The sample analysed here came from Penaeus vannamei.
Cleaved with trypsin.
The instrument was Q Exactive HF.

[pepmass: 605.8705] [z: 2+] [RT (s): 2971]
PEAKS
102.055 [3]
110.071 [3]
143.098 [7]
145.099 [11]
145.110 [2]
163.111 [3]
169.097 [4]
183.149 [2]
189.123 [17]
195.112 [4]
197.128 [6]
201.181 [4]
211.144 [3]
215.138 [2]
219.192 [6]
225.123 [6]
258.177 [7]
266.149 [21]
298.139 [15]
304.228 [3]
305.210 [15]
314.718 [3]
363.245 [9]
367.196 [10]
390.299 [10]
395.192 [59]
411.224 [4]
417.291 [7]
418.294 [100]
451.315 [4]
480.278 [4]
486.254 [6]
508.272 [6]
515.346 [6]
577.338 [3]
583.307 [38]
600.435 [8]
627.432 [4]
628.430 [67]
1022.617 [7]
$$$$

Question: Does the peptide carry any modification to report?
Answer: Yes, modified as follows: an iTRAQ 8-plex tag on the N-terminus.

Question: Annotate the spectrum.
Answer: y2 at 189.12, y5 at 486.25, y6 at 583.31, b1 at 418.29, b2 at 515.35, b3 at 628.43, b7 at 1022.62, a1 at 390.30, a3 at 600.44, internal PA at 169.10, internal PL-CO at 183.15, internal PP at 195.11, internal PL at 211.14, internal PPA at 266.15, internal PAE at 298.14, internal PPAE at 395.19, internal PAEL at 411.22, internal PPAEL at 508.27, imm. E at 102.06, whole tag at 305.21

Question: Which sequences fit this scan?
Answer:
- (itraq8)-IPLPPAELG (98%)

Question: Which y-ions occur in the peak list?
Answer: y2, y5 and y6.

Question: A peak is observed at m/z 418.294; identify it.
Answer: The signal at m/z 418.294 corresponds to b1, namely the first residue (I), charge 1+.

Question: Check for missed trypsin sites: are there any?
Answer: Missed sites: 0.

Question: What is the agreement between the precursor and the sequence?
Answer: Theoretical m/z 605.8711; mass error -0.9 ppm.